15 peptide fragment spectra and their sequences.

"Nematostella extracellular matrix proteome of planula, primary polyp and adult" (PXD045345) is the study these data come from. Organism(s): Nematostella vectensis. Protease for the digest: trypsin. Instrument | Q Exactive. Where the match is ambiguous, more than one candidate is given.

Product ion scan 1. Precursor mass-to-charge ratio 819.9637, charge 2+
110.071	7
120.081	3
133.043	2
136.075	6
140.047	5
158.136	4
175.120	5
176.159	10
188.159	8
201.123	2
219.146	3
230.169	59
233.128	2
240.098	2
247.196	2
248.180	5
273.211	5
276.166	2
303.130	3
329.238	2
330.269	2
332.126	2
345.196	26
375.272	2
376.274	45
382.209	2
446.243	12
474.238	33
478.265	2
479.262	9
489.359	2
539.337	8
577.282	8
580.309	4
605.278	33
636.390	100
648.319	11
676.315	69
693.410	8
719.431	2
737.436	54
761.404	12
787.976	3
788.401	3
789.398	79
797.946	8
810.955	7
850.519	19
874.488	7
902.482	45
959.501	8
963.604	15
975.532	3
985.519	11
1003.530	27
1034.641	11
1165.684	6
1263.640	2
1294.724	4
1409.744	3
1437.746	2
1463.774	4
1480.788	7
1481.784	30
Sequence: [TMT6plex]-DEMALITPYK[TMT6plex]
Assignment confidence: 0.99
What each peak is: imm(Y) 136.075, cleaved tag 230.169, int EMA 332.126, b1+ 345.196, y1+ 376.274, a2+ 446.243, b2+ 474.238, y2+ 539.337, a3+ 577.282, b3+ 605.278, y3+ 636.390, a4+ 648.319, b4+ 676.315, y4-H2O+ 719.431, y4+ 737.436, a5+ 761.404, b5+ 789.398, precursor-H2O++ 810.955, y5+ 850.519, a6+ 874.488, b6+ 902.482, y6+ 963.604, a7+ 975.532, b7-H2O+ 985.519, b7+ 1003.530, y7+ 1034.641, y8+ 1165.684, b9+ 1263.640, y9+ 1294.724

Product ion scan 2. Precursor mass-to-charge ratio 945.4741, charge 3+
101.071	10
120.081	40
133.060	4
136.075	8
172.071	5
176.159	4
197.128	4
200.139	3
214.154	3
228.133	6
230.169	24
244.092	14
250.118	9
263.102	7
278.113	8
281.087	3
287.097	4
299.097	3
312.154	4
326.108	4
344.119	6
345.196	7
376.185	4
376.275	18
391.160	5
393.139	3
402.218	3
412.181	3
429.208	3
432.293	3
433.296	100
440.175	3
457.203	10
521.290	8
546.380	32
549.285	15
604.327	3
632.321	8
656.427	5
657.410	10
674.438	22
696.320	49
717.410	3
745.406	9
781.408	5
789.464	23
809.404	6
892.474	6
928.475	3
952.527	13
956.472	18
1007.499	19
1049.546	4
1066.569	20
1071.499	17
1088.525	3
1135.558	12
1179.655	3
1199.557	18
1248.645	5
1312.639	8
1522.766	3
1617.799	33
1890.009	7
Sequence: [TMT6plex]-DGFM[Oxidation]LFDQIGDGNINYDQIGK[TMT6plex]
Assignment confidence: 0.99
What each peak is: imm(Q) 101.071, imm(F) 120.081, imm(Y) 136.075, int GN 172.071, int NI-CO 200.139, int NI 228.133, cleaved tag 230.169, int DQ 244.092, int NY-CO 250.118, int FD 263.102, int NY 278.113, int DGN 287.097, int GDGN 344.119, b1+ 345.196, int LFD 376.185, y1+ 376.275, int FDQ 391.160, int NYD 393.139, b2+ 402.218, y2+ 433.296, a3+ 521.290, y3+ 546.380, b3+ 549.285, b4-CH4SO+ 632.321, y4-H2O+ 656.427, y4-NH3+ 657.410, y4+ 674.438, b4+ 696.320, b5-CH4SO+ 745.406, a5+ 781.408, y5+ 789.464, b5+ 809.404, b6-CH4SO+ 892.474, a6+ 928.475, y6+ 952.527, b6+ 956.472, b7-CH4SO+ 1007.499, y7-NH3+ 1049.546, y7+ 1066.569, b7+ 1071.499, b8-CH4SO+ 1135.558, y8+ 1179.655, b8+ 1199.557, b9-CH4SO+ 1248.645, b9+ 1312.639, y12+ 1522.766

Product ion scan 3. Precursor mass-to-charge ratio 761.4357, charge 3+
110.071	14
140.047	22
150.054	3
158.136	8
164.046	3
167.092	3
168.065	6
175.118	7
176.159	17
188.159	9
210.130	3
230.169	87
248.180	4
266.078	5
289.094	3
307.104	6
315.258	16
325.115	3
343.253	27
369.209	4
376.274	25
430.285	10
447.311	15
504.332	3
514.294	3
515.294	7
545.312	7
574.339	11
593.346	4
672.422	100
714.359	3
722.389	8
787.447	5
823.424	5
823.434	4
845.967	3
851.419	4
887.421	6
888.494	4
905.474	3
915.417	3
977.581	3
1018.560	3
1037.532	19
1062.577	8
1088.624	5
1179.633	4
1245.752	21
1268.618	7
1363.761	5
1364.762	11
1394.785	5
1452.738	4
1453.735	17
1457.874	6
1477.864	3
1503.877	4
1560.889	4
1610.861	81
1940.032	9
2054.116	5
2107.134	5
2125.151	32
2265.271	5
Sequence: [TMT6plex]-ISYETVDK[TMT6plex]TDPQAK[TMT6plex]
Assignment confidence: 0.99
What each peak is: cleaved tag 230.169, a1+ 315.258, b1+ 343.253, y1+ 376.274, b2+ 430.285, y2+ 447.311, int DK[TMT6plex]T 574.339, b3+ 593.346, y4+ 672.422, b4+ 722.389, y5+ 787.447, b5+ 823.434, y6+ 888.494, b7+ 1037.532, y7+ 1245.752, b8+ 1394.785, y10+ 1560.889, b10+ 1610.861, y13+ 1940.032

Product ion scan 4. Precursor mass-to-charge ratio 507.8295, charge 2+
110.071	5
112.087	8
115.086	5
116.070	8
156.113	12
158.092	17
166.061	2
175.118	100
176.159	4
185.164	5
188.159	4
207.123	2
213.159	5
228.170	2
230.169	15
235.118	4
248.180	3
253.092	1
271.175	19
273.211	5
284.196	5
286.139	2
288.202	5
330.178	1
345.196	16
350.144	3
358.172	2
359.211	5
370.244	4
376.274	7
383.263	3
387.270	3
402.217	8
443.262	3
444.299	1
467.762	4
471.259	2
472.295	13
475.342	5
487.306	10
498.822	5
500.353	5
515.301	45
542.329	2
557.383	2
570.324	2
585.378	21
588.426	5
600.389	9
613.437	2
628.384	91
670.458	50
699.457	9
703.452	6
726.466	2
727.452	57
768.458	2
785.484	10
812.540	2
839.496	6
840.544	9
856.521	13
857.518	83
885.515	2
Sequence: [TMT6plex]-DGLLVLR
Assignment confidence: 0.99
What each peak is: imm(R-NH3) 112.087, y1-NH3+ 158.092, y1+ 175.118, int LV-CO 185.164, int LV 213.159, cleaved tag 230.169, y2-NH3+ 271.175, int GLL 284.196, y2+ 288.202, b1+ 345.196, y3-NH3+ 370.244, int GLLV 383.263, y3+ 387.270, b2+ 402.217, a3+ 487.306, precursor-H2O++ 498.822, y4+ 500.353, b3+ 515.301, a4+ 600.389, y5+ 613.437, b4+ 628.384, y6+ 670.458, a5+ 699.457, b5+ 727.452, a6+ 812.540, b6+ 840.544

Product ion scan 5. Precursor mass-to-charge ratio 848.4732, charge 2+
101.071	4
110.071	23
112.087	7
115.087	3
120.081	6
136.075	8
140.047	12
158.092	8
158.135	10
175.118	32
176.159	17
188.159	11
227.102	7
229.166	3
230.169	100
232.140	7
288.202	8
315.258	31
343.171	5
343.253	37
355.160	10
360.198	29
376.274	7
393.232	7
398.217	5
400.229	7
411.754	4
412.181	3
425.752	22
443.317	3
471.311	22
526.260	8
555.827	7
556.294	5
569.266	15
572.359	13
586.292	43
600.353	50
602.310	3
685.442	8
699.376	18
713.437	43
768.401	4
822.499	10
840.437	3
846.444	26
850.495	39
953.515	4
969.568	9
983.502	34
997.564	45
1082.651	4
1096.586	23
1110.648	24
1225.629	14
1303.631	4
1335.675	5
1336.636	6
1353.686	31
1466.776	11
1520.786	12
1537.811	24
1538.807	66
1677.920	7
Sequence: [TMT6plex]-IQELHFLPEQGR
Assignment confidence: 0.99
What each peak is: imm(Q) 101.071, imm(H) 110.071, imm(R-NH3) 112.087, imm(F) 120.081, y1-NH3+ 158.092, y1+ 175.118, int PE 227.102, cleaved tag 230.169, y2+ 232.140, a1+ 315.258, y3-NH3+ 343.171, b1+ 343.253, int PEQ 355.160, y3+ 360.198, int LHF 398.217, int PEQG 412.181, a2+ 443.317, b2+ 471.311, b7++ 555.827, y5-NH3+ 569.266, a3+ 572.359, y5+ 586.292, b3+ 600.353, a4+ 685.442, y6+ 699.376, b4+ 713.437, a5+ 822.499, y7+ 846.444, b5+ 850.495, a6+ 969.568, y8+ 983.502, b6+ 997.564, a7+ 1082.651, y9+ 1096.586, b7+ 1110.648, y10+ 1225.629, y11-H2O+ 1335.675, y11+ 1353.686

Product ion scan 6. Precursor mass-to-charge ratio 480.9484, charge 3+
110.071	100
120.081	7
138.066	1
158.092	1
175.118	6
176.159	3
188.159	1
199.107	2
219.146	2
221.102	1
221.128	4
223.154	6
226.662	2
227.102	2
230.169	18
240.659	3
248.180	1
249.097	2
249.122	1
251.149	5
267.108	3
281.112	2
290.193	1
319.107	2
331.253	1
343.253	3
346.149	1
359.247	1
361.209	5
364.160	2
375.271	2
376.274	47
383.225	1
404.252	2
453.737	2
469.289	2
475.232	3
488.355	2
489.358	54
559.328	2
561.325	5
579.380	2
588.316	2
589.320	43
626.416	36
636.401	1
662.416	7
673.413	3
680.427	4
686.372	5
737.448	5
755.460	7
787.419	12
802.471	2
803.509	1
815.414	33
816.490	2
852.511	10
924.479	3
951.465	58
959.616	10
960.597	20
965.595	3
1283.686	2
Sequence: [TMT6plex]-MDLPEHLK[TMT6plex]
Assignment confidence: 0.99
What each peak is: imm(H) 110.071, int PE-CO 199.107, int HL-CO 223.154, int PE 227.102, cleaved tag 230.169, int EH-H2O 249.097, int HL 251.149, int EH 267.108, int PEH-H2O 346.149, y1-NH3+ 359.247, b1+ 361.209, int PEH 364.160, y1+ 376.274, y2+ 489.358, a3+ 561.325, b3+ 589.320, y3+ 626.416, b4+ 686.372, y4-H2O+ 737.448, y4+ 755.460, a5+ 787.419, b5+ 815.414, y5+ 852.511, y6+ 965.595

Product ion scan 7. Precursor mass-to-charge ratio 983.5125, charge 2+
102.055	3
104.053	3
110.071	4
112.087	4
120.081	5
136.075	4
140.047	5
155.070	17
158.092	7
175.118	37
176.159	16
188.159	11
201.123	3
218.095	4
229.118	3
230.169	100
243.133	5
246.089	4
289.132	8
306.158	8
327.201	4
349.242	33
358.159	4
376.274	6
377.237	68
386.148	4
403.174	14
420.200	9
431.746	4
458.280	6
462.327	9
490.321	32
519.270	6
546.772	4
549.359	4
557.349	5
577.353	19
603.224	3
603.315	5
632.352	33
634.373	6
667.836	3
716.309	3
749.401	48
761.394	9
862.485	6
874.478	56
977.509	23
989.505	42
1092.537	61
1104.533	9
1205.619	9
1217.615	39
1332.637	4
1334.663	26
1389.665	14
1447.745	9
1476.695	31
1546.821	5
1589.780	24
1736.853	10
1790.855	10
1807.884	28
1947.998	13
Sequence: [TMT6plex]-FLSGDLDDIELVNMR
Assignment confidence: 0.99
What each peak is: imm(E) 102.055, imm(M) 104.053, imm(R-NH3) 112.087, imm(F) 120.081, y1-NH3+ 158.092, y1+ 175.118, int LS 201.123, int NM-CO 218.095, int DL 229.118, cleaved tag 230.169, int IE 243.133, int NM 246.089, y2-NH3+ 289.132, y2+ 306.158, int LVN 327.201, a1+ 349.242, int DIE 358.159, b1+ 377.237, y3-NH3+ 403.174, y3+ 420.200, a2+ 462.327, b2+ 490.321, y4+ 519.270, a3+ 549.359, b3+ 577.353, y5+ 632.352, b4+ 634.373, b5+ 749.401, y6+ 761.394, b6+ 862.485, y7+ 874.478, b7+ 977.509, y8+ 989.505, b8+ 1092.537, y9+ 1104.533, b9+ 1205.619, y10+ 1217.615, y11+ 1332.637, b10+ 1334.663, y12+ 1389.665, b11+ 1447.745, y13+ 1476.695, b12+ 1546.821, y14+ 1589.780

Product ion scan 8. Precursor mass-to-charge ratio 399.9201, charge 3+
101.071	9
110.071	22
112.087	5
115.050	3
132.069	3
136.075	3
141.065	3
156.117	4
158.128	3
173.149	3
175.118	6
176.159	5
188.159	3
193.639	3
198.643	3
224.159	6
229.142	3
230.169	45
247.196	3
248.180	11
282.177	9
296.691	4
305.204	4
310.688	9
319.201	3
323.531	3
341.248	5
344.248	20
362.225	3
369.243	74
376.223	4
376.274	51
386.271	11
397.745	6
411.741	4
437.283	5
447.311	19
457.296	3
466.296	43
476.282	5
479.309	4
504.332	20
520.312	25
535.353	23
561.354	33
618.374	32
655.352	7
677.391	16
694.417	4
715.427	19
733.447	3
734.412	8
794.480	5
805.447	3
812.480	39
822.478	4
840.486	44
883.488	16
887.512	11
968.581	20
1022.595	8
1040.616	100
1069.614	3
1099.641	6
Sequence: [TMT6plex]-RPPGGGAK[TMT6plex]
Assignment confidence: 0.99
What each peak is: imm(R-NH3) 112.087, b1++ 193.639, y2++ 224.159, cleaved tag 230.169, b3-NH3++ 282.177, b4-NH3++ 310.688, b4++ 319.201, b6++ 376.223, y1+ 376.274, b1+ 386.271, b7++ 411.741, y2+ 447.311, b2-NH3+ 466.296, y3+ 504.332, y4+ 561.354, y5+ 618.374, b5-NH3+ 677.391, b5+ 694.417, y6+ 715.427, b6-NH3+ 734.412, a7+ 794.480, b7-NH3+ 805.447, y7+ 812.480, b7+ 822.478

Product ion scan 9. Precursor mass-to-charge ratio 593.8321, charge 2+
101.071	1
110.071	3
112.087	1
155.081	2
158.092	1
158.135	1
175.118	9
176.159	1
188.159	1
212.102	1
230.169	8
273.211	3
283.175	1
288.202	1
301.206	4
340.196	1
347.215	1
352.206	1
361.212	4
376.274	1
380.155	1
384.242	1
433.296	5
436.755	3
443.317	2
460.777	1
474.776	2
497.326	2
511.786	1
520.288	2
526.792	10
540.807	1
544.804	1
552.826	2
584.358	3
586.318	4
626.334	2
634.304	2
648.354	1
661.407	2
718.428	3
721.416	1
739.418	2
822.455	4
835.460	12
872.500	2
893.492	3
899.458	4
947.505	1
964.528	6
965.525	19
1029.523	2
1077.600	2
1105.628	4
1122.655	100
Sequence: [TMT6plex]-AM[Oxidation]LSHNIR
Assignment confidence: 0.90
What each peak is: imm(H) 110.071, imm(R-NH3) 112.087, y1-NH3+ 158.092, y1+ 175.118, cleaved tag 230.169, a1+ 273.211, y2+ 288.202, b1+ 301.206, b2-CH4SO+ 384.242, b3-CH4SO+ 497.326, b4-CH4SO+ 584.358, y5+ 626.334, b4+ 648.354, b5-CH4SO+ 721.416, y6+ 739.418, y7-CH4SO+ 822.455, b6-CH4SO+ 835.460, b6+ 899.458

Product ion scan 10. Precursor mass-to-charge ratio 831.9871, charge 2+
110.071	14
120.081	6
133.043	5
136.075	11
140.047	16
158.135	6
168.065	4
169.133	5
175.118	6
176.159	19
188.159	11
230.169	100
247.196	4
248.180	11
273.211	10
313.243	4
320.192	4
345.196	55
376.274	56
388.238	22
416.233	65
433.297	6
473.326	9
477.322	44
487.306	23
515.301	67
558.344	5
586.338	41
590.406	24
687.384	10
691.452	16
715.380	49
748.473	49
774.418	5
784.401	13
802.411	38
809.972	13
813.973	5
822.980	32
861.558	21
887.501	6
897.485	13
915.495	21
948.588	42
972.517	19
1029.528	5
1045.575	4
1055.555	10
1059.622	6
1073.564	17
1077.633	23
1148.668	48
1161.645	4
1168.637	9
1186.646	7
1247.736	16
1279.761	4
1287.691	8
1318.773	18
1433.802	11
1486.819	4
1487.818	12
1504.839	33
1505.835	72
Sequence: [TMT6plex]-DAVAESLGTLTK[TMT6plex]
Assignment confidence: 0.99
What each peak is: cleaved tag 230.169, b1+ 345.196, y1+ 376.274, a2+ 388.238, b2+ 416.233, y2+ 477.322, a3+ 487.306, b3+ 515.301, a4+ 558.344, b4+ 586.338, y3+ 590.406, a5+ 687.384, y4+ 691.452, b5+ 715.380, y5+ 748.473, a6+ 774.418, b6-H2O+ 784.401, b6+ 802.411, precursor-H2O++ 822.980, y6+ 861.558, a7+ 887.501, b7-H2O+ 897.485, b7+ 915.495, y7+ 948.588, b8+ 972.517, a9+ 1045.575, b9-H2O+ 1055.555, y8-H2O+ 1059.622, b9+ 1073.564, y8+ 1077.633, y9+ 1148.668, b10-H2O+ 1168.637, b10+ 1186.646, y10+ 1247.736, b11+ 1287.691, y11+ 1318.773

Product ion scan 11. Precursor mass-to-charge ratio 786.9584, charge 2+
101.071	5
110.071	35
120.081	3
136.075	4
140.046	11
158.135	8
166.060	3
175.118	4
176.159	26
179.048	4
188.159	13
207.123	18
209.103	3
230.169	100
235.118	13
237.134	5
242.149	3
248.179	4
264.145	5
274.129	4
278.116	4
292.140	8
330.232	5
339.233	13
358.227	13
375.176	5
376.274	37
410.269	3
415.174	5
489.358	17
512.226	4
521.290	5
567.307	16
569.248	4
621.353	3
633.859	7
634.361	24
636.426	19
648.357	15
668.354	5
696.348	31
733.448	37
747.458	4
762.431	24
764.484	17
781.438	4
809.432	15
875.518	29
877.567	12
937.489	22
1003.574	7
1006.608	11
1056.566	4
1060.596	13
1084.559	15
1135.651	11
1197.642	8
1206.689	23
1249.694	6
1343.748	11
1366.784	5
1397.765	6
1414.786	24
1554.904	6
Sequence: [TMT6plex]-HAEEIQFLK[TMT6plex]
Assignment confidence: 0.99
What each peak is: imm(Q) 101.071, imm(H) 110.071, imm(F) 120.081, cleaved tag 230.169, a1+ 339.233, y1+ 376.274, a2+ 410.269, y2+ 489.358, b3+ 567.307, y3+ 636.426, a4+ 668.354, b4+ 696.348, y4-NH3+ 747.458, y4+ 764.484, a5+ 781.438, b5+ 809.432, y5+ 877.567, b6+ 937.489, y6+ 1006.608, a7+ 1056.566, b7+ 1084.559, y7+ 1135.651, b8+ 1197.642, y8+ 1206.689

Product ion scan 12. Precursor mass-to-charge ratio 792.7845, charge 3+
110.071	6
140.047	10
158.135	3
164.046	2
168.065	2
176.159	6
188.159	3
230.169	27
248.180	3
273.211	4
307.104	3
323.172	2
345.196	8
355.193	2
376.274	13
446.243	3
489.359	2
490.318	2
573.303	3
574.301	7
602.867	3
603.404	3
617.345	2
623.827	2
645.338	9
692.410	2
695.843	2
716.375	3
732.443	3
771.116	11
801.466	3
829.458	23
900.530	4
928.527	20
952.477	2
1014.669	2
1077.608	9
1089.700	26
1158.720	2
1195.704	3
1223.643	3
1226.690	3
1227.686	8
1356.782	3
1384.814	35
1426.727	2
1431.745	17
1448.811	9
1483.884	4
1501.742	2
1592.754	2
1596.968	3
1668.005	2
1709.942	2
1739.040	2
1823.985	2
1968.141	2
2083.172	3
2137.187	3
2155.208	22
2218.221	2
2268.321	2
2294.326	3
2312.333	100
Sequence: [TMT6plex]-DTQAALVPM[Oxidation]DK[TMT6plex]ENIK[TMT6plex]
Assignment confidence: 0.99
What each peak is: cleaved tag 230.169, b1+ 345.196, y1+ 376.274, b2+ 446.243, y2+ 489.359, b3+ 574.301, y6++ 602.867, y3+ 603.404, a4+ 617.345, b4+ 645.338, b5+ 716.375, y4+ 732.443, a6+ 801.466, b6+ 829.458, a7+ 900.530, b7+ 928.527, y5+ 1089.700, b10-CH4SO+ 1223.643, y8-CH4SO+ 1384.814, y8+ 1448.811, y9-CH4SO+ 1483.884, y10-CH4SO+ 1596.968, y11-CH4SO+ 1668.005, b12-CH4SO+ 1709.942, y12-CH4SO+ 1739.040, b13-CH4SO+ 1823.985, y14-CH4SO+ 1968.141

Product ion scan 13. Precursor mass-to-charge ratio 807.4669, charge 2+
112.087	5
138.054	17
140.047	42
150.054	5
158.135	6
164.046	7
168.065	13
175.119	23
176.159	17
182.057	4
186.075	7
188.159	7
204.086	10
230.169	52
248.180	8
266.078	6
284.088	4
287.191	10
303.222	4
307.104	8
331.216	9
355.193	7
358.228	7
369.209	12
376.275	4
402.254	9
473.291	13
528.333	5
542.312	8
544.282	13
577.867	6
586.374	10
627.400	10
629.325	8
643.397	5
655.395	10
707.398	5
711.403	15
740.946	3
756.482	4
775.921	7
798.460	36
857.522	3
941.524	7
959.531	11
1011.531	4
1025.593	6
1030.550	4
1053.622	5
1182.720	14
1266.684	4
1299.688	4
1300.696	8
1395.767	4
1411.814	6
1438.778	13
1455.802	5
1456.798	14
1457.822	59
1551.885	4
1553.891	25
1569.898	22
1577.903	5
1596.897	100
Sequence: [TMT6plex]-TAALGLTGRPNSAR
Assignment confidence: 0.99
What each peak is: imm(R-NH3) 112.087, y1+ 175.119, cleaved tag 230.169, a1+ 303.222, b1+ 331.216, b2+ 402.254, b3+ 473.291, y5+ 544.282, b4+ 586.374, b5+ 643.397, b13-H2O++ 711.403, b6+ 756.482, precursor-H2O++ 798.460, b7+ 857.522, y10-NH3+ 1011.531, b9-NH3+ 1053.622, y13-NH3+ 1266.684

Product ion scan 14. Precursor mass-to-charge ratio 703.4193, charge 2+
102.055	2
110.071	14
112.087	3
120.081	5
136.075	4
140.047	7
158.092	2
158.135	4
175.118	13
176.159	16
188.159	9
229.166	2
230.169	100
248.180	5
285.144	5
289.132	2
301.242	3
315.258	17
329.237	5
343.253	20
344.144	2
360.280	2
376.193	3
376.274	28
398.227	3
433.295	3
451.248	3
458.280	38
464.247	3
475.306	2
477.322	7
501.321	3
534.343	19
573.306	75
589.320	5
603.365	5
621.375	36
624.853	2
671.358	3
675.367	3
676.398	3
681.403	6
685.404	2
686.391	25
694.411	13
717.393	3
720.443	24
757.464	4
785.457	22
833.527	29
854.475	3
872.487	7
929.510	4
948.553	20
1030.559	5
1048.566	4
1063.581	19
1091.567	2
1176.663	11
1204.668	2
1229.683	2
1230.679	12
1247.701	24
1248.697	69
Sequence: [TMT6plex]-IDDIVSGTK[TMT6plex]
Assignment confidence: 0.99
What each peak is: cleaved tag 230.169, a1+ 315.258, b1+ 343.253, int DDI 344.144, y1+ 376.274, b2+ 458.280, y2+ 477.322, y3+ 534.343, b3+ 573.306, y4-H2O+ 603.365, y4+ 621.375, b4+ 686.391, precursor-H2O++ 694.411, y5+ 720.443, a5+ 757.464, b5+ 785.457, y6+ 833.527, b6-H2O+ 854.475, b6+ 872.487, b7+ 929.510, y7+ 948.553, b8+ 1030.559, y8+ 1063.581

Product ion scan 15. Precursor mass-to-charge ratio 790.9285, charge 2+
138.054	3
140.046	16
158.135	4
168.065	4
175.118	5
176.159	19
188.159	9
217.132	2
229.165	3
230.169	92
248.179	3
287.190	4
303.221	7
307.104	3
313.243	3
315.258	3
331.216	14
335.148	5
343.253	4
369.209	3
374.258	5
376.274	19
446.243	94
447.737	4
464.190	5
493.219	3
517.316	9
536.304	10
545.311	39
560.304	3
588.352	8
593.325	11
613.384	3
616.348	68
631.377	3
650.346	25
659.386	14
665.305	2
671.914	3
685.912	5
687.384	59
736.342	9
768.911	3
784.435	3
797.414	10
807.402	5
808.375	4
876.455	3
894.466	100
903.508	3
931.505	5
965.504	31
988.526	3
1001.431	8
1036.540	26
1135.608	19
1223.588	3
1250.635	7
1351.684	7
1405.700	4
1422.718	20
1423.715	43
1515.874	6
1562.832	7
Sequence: [TMT6plex]-TDVAAPFGGC[Carbamidomethyl]K[TMT6plex]
Assignment confidence: 0.99
What each peak is: cleaved tag 230.169, a1+ 303.221, b1+ 331.216, y1+ 376.274, b2+ 446.243, y6++ 447.737, a3+ 517.316, y2+ 536.304, b3+ 545.311, a4+ 588.352, y3+ 593.325, b4+ 616.348, y4+ 650.346, a5+ 659.386, b5+ 687.384, b6+ 784.435, y5+ 797.414, y6+ 894.466, a7+ 903.508, b7+ 931.505, y7+ 965.504, b8+ 988.526, y8+ 1036.540, y9+ 1135.608, y10+ 1250.635